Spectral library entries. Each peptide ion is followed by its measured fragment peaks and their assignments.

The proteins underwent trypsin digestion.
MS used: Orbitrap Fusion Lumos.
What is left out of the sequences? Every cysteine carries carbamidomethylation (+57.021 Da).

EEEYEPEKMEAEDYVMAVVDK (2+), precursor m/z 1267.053
102.054,0.182 [a1] 129.102,0.415 [y1-H2O]
130.086,0.192 [y1-NH3] 136.075,0.925 [imm Y]
143.117,0.102 [internal AV-CO] 147.113,0.417 [y1]
171.111,0.082 [internal AV] 199.107,0.081 [internal EP-CO]
203.085,0.144 [internal MA] 209.092,0.086 [internal EP-H2O]
215.102,0.081 [internal VD] 226.119,0.111
227.102,0.421 [internal EP] 231.096,0.148 [a2]
235.141,0.091 240.135,0.090
241.082,0.429 [b2-H2O] 244.128,0.142 [y2-H2O]
247.107,0.102 259.092,0.507 [b2]
262.139,1.000 [y2] 265.119,0.117 [internal EY-CO]
287.134,0.101 293.113,0.405 [internal EY]
302.152,0.192 [internal VMA] 316.114,0.083 [internal AED]
352.111,0.098 355.197,0.760 [internal PEK]
361.208,0.896 [y3] 370.124,0.575 [b3-H2O]
388.135,0.779 [b3] 401.221,0.078 [internal VMAV]
404.146,0.177 [internal EEY-H2O] 422.155,0.194 [internal EEY]
441.208,0.088 451.183,0.070
460.276,0.530 [y4] 465.220,0.073
484.235,0.073 486.235,0.117 [internal PEKM]
505.192,0.071 523.203,0.090 [a4]
531.312,0.461 [y5] 533.185,0.238 [b4-H2O]
540.281,0.075 551.199,0.141 [b4]
579.265,0.075 580.246,0.071
615.279,0.230 [internal PEKME] 662.242,0.086
662.354,0.440 [y6] 680.240,0.322 [b5]
686.318,0.150 [internal PEKMEA] 707.288,0.076
755.371,0.104 761.431,0.084 [y7]
806.320,0.083 815.360,0.286
816.344,0.080 821.343,0.244
872.839,0.096 873.352,0.085
877.831,0.071 [b14-H2O 2+] 924.488,0.115 [y8]
927.428,0.168 [y16 2+] 927.923,0.316 [y16 2+ 13C]
928.410,0.080 930.385,0.495
936.372,0.176 [b15 2+] 939.413,0.072
1039.512,0.115 [y9] 1059.441,0.074
1093.455,0.467 1095.440,0.073
1106.466,0.104 1147.466,0.150 [b9-H2O]
1165.470,0.112 [b9] 1168.541,0.170 [y10]
1192.528,0.283 1193.506,0.150 [y20-H2O 2+]
1224.523,0.076 1237.512,0.098
1239.570,0.115 [y11] 1240.594,0.120
1294.492,0.094 [b10] 1323.554,0.248
1368.619,0.134 [y12] 1369.668,0.105
1394.598,0.138 1395.576,0.116
1493.682,0.126 1494.648,0.144
1499.677,0.246 [y13] 1592.666,0.112
1609.609,0.648 1609.628,0.139 [b13]
1628.797,0.077 1648.706,0.394
1772.679,0.370 [b14] 1853.849,0.211 [y16]
Match confidence: 99%

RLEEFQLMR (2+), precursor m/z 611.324
157.108,0.010 [y1-H2O] 158.092,0.010 [y1-NH3]
175.119,0.048 [y1] 289.132,0.014 [y2-NH3]
528.275,0.017 [b4] 675.347,0.015 [b5]
694.372,0.020 [y5] 803.402,0.034 [b6]
823.411,0.018 [y6] 888.492,0.018 [a7]
899.465,0.010 [b7-NH3] 916.485,0.020 [b7]
952.453,0.015 [y7] 1019.529,0.027 [a8]
1047.526,0.033 [b8] 1065.542,0.039 [y8]
1162.583,0.017 1162.596,0.011
1204.612,0.180 1221.638,1.000 [precursor]
Match confidence: 99%

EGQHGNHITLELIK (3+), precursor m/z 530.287
101.070,0.042 [imm Q] 102.055,0.040 [a1]
110.071,0.185 [imm H] 120.081,0.039
129.066,0.018 129.102,0.222 [y1-H2O]
130.086,0.246 [y1-NH3] 136.075,0.201
141.065,0.021 147.113,0.366 [y1]
169.060,0.052 [b2-H2O] 175.119,0.048
186.086,0.046 [internal GQ] 187.143,0.076 [y3 2+]
199.180,0.289 [internal LI-CO] 215.138,0.113 [internal IT]
227.175,0.225 [internal LI] 233.130,0.020
242.185,0.025 [y2-H2O] 243.135,0.063 [internal LE]
260.196,0.142 [y2] 271.141,0.021
286.151,0.026 297.119,0.027 [b3-H2O]
302.147,0.019 309.129,0.045 [internal HGN]
316.139,0.033 321.663,0.019
329.191,0.123 344.181,0.200 [internal TLE]
348.651,0.031 356.220,0.045 [internal LEL]
363.143,0.041 373.281,0.066 [y3]
405.682,0.026 406.183,0.075
425.580,0.027 [y11 3+] 434.178,0.059 [b4-H2O]
435.269,0.030 437.205,0.037 [b8 2+]
444.223,0.023 451.729,0.058
457.265,0.236 [internal ITLE] 462.231,0.034
467.223,0.049 502.324,0.061 [y4]
512.291,0.078 521.277,0.041
541.758,0.034 560.826,0.036 [y10-NH3 2+]
569.337,0.135 [y10 2+] 572.286,0.072
585.784,0.087 590.780,0.036
595.290,0.032 605.243,0.096 [b6-H2O]
615.403,0.111 [y5] 623.255,0.046 [b6]
629.352,0.026 [y11-NH3 2+] 648.316,0.023
665.329,0.046 [b12 2+] 665.843,0.039
669.330,1.000 697.277,0.156
714.302,0.465 714.308,0.115
716.454,0.791 [y6] 725.277,0.078
732.317,0.298 [a7] 742.298,0.616 [b7-H2O]
760.310,0.548 [b7] 798.387,0.024
825.407,0.037 827.389,0.133
829.540,0.177 [y7] 832.394,0.667
845.395,0.110 [a8] 855.386,0.122 [b8-H2O]
873.390,0.033 [b8] 938.417,0.229
945.487,0.028 946.483,0.033
956.418,0.024 956.430,0.257 [b9-H2O]
966.603,0.083 [y8] 974.445,0.147 [b9]
1015.527,0.025 1051.506,0.132
1069.517,0.231 [b10-H2O] 1087.527,0.108 [b10]
1171.555,0.066 1181.542,0.129
1198.555,0.693 [b11-H2O] 1199.522,0.021
1216.571,0.469 [b11] 1274.715,0.196 [y11]
1311.647,0.086 [b12-H2O] 1536.793,0.074
1553.819,0.209 1570.829,0.502
Match confidence: 99%